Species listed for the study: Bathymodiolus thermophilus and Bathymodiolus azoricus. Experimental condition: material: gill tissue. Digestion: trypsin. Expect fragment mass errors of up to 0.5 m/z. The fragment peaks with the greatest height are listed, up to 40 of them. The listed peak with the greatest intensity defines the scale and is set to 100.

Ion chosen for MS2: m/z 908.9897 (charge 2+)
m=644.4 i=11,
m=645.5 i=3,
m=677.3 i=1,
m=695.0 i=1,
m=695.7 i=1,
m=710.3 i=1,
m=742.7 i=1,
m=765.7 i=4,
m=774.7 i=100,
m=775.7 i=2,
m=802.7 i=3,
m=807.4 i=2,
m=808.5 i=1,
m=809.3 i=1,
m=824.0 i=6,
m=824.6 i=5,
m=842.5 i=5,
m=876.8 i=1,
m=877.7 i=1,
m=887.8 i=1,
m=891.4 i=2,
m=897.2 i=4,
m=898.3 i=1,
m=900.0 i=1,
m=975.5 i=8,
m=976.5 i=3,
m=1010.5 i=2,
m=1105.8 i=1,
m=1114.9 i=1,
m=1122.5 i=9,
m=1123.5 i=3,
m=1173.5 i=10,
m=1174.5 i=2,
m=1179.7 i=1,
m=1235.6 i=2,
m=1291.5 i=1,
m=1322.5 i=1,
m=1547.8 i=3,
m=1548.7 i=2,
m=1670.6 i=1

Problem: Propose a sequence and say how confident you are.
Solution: AVVPQSIM(+15.99)PAYPWLTK - almost certain, 99%

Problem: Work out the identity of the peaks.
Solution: y5 = 644.4 | y5 13C = 645.5 | b7-H2O = 677.3 | y13²⁺ = 774.7 | y6 = 807.4 | y6 13C = 808.5 | y14²⁺ = 824.0 | b8 = 842.5 | y8 = 975.5 | y8 13C = 976.5 | b10 = 1010.5 | y9 = 1122.5 | y9 13C = 1123.5 | b11 = 1173.5 | b11 13C = 1174.5 | y13 = 1547.8 | y13 13C = 1548.7

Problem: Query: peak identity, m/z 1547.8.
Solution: Ion y13 is the peak at m/z 1547.8: the last 13 residues (PQSIMPAYPWLTK), charge 1+.

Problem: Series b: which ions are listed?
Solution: b8, b10 and b11.